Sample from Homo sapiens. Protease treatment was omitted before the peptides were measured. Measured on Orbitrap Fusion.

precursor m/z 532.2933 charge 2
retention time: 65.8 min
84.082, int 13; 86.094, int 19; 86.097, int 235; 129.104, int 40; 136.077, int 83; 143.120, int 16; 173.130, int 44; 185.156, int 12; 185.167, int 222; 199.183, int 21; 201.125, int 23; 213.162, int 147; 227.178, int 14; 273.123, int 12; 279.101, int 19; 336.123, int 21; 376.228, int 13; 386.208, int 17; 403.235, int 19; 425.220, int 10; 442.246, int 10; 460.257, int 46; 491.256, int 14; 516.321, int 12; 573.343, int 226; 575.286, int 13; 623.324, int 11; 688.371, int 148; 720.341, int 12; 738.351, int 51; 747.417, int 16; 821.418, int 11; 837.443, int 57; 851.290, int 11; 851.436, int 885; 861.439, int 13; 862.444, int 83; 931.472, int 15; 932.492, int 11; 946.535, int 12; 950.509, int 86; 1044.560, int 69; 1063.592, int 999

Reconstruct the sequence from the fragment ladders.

In neutral form, the 2+ precursor at m/z 532.2933 has a mass of 1062.572 Da.

From the C-terminus, the y series, with water plus one proton (19.018) as its origin:
y? 403.235: +384.217 = an unassigned stretch
y? 516.321: +113.086 = L/I
y? 573.343: +57.022 = G
y? 688.371: +115.028 = D
y? 851.436: +163.065 = Y
y? 950.509: +99.073 = V
Whole peptide (MH+) minus the last y ion: 113.07 = L/I

b series, read from the N-terminus, beginning at a proton (1.007):
b2 213.162: +212.155 = a gap (could be L/I + V, in either order)
b3 376.228: +163.066 = Y
b4 491.256: +115.028 = D
b? 932.492: +441.236 = an unassigned stretch
Spacing between the final b ion and MH+ minus water: 113.08 = L/I

Across the two ladders, b 932.492 to the complement of y 403.235: 271.14 = a gap (could be D + R, in either order)

These steps get as far as LVYDGL{271.14}L, leaving the gaps open. I and L are not distinguished.

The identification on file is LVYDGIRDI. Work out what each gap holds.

271.14 = RD (calculated 271.128)
Calculated mass 1062.571 Da; observed 1062.572 Da.

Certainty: 99%
Fragment assignments: {"86.097": "imm L/I", "136.077": "imm Y", "185.167": "a2", "213.162": "b2", "279.101": "internal YD", "336.123": "internal YDG", "376.228": "b3", "386.208": "y3-NH3", "403.235": "y3", "442.246": "internal DGIR", "491.256": "b4", "516.321": "y4", "573.343": "y5", "688.371": "y6", "851.436": "y7", "932.492": "b8", "950.509": "y8", "1063.592": "precursor"}